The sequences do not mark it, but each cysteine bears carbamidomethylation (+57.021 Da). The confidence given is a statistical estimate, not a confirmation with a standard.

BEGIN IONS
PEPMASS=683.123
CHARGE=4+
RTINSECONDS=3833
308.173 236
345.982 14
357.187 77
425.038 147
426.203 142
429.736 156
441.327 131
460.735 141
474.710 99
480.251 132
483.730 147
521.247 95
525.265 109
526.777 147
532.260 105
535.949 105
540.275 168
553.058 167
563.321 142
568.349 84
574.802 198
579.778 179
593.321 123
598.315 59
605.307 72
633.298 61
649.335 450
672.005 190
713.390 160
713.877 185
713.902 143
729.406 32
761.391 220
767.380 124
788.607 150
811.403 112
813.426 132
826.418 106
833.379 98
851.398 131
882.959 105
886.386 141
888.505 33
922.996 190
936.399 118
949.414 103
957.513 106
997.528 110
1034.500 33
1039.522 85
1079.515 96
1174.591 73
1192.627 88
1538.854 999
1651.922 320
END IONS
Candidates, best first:
#1 GHLDNISNNLLIGAINIEN[Deamidated]GKPNAVK - very low
#2 GHLDNISNNLLIGAINIENGKPN[Deamidated]AVK - very low
Annotated peaks, assuming the first: 957.51 y9 | 713.39 y14^2 | 1538.85 y15 +I | 1651.92 y16 +L | 308.17 b3 +GHL | 851.40 b8 | 426.20 b8^2 | 633.30 b6-NH3 | 833.38 b8-H2O | 474.71 b9-NH3^2 | 1174.59 b11-NH3

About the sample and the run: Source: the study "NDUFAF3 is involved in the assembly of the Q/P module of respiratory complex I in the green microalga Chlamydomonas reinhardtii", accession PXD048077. The sample material stems from Chlamydomonas reinhardtii. The study asks how mitochondrial complex I, including the ferredoxin bridge and carbonic anhydrase domain, is assembled in Chlamydomonas reinhardtii, focusing on the assembly factor NDUFAF3. Mitochondria from a strain with C-terminally 3xFLAG-tagged NDUFAF3 were used for anti-FLAG immunoprecipitations, compared with wild-type mitochondria. Protein G immunoprecipitations with or without TYKY antibodies were also run, and interacting proteins were identified by mass spectrometry. Protein cleavage by trypsin. The spectra were recorded on Q Exactive.